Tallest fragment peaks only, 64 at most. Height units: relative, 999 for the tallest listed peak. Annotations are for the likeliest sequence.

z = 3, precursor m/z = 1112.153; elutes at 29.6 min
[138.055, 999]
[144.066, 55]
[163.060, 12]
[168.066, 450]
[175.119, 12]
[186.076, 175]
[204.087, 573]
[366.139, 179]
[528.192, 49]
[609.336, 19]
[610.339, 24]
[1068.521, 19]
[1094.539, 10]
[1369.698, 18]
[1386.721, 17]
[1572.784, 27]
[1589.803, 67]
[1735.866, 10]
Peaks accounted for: -
Best hit: none found

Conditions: The sample was taken from Equus caballus. Sample conditions: material: synovial fluid; health: osteochondrosis; extract: ProteoMiner low-abundance protein enrichment, on-bead tryptic digest. Enzymatic digestion was performed using trypsin. Source instrument: Q Exactive.